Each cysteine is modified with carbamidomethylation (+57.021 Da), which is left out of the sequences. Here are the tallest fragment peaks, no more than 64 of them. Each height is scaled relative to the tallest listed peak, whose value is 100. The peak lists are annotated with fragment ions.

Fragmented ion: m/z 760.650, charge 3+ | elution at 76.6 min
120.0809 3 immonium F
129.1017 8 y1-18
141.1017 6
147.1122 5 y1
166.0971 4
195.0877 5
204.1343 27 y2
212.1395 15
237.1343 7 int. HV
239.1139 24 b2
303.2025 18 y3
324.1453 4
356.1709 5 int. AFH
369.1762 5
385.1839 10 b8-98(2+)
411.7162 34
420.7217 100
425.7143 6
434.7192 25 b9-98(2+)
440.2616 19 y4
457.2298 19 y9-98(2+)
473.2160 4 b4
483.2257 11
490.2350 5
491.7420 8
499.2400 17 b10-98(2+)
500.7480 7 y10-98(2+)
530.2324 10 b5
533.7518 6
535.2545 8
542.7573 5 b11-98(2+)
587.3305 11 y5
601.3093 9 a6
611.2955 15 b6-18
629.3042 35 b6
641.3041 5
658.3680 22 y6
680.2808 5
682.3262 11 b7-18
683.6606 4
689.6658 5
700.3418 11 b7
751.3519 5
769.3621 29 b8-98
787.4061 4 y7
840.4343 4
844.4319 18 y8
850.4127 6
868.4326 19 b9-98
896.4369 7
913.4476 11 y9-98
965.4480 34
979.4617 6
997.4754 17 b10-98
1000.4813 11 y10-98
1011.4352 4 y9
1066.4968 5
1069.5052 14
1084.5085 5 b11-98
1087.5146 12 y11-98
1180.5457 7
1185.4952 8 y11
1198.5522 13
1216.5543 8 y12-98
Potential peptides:
#1 HTFSGVAS(ph)VESSS(ph)GEAFHVGK (confidence 0.98)
Theoretical neutral mass: 2278.9297 Da; Explained intensity: 59%; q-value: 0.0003; Species: Bos taurus; Precursor neutral mass: 2278.928 Da; Order taken from the database: H1-T2, F3-S4, S8-E10

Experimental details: Sample origin: Homo sapiens. Experimental condition: strain: Nalm-6; material: leukaemia cells isolated from co-culture; health: acute lymphoblastic leukaemia; medium: RPMI 1640 with 10% FBS; extract: phosphopeptides (TiO2 enrichment). The protease here was trypsin. The instrument used was Q Exactive.